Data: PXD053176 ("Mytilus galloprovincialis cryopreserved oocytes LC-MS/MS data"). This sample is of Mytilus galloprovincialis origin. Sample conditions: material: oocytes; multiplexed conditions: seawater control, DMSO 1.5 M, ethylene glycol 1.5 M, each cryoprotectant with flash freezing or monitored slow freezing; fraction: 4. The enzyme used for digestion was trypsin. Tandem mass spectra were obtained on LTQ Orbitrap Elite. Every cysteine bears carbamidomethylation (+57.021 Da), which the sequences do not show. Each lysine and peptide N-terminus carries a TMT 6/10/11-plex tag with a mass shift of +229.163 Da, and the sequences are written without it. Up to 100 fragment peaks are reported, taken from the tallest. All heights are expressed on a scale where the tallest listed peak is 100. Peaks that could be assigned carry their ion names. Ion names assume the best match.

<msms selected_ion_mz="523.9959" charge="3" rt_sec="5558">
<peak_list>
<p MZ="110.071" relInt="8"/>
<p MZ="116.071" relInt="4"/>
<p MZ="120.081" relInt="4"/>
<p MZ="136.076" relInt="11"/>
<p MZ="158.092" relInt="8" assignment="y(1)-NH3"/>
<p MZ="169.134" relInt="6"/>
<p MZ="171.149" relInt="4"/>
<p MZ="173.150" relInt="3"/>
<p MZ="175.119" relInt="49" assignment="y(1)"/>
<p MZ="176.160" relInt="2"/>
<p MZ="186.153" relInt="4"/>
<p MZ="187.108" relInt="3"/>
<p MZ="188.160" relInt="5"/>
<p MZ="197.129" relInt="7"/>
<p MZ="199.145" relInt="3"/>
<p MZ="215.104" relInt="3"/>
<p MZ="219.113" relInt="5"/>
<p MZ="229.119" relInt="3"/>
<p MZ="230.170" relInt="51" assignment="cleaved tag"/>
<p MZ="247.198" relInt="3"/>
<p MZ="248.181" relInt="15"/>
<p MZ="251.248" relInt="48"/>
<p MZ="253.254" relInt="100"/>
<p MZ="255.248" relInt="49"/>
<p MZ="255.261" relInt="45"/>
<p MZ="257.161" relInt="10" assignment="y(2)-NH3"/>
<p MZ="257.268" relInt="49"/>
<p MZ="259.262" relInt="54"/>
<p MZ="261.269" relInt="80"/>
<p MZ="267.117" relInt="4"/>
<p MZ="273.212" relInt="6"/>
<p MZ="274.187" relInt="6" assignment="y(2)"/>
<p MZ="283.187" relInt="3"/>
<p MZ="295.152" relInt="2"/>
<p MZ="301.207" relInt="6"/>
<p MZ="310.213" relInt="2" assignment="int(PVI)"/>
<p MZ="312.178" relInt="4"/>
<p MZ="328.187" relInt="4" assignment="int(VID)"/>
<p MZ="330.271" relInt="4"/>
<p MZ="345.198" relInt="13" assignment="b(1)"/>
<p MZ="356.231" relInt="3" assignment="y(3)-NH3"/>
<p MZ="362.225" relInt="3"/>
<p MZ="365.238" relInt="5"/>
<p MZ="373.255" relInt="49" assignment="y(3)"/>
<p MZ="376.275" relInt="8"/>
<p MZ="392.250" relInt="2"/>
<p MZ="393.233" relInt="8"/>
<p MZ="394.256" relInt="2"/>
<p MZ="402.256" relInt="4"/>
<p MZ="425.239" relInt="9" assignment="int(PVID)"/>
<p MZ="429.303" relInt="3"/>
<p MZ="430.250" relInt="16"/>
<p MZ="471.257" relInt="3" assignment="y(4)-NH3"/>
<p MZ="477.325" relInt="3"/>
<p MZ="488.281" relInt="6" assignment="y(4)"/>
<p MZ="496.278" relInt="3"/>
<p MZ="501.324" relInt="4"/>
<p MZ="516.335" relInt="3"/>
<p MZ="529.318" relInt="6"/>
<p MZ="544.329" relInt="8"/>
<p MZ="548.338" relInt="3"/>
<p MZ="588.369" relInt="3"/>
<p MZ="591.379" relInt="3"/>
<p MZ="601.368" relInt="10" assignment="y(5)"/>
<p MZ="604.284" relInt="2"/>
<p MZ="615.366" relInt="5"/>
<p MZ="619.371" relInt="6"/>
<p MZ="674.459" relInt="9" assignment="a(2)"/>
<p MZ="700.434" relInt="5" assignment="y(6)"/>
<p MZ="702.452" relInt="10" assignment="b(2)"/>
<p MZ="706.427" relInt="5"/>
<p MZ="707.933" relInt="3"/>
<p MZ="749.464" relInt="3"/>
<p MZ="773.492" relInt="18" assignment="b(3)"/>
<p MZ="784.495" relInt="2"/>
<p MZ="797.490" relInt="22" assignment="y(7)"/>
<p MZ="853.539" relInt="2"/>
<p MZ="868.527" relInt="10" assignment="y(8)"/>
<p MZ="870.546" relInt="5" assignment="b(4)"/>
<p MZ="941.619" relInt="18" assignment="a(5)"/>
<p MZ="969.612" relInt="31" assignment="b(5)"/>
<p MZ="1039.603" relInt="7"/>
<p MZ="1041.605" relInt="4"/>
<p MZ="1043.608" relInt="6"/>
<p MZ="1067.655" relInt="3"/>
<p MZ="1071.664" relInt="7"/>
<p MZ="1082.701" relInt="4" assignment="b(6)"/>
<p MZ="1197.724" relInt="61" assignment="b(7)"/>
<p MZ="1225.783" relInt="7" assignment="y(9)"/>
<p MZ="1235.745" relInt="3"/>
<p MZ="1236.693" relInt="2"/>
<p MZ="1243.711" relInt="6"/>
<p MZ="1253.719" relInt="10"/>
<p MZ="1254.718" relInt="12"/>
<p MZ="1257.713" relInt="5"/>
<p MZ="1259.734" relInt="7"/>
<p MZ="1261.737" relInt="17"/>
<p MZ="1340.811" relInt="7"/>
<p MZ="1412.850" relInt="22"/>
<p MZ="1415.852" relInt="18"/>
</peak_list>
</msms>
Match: DKAPVIDVVR
Conf.: 99%
PTMs: only the fixed ones
Molecular formula: C65[13C]8H126N16[15N]2O19
Monoisotopic mass: 1568.9656 Da
Precursor mass error: +0.2 ppm
Matched intensity: 35%
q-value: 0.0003
Neutral mass: 1568.966 Da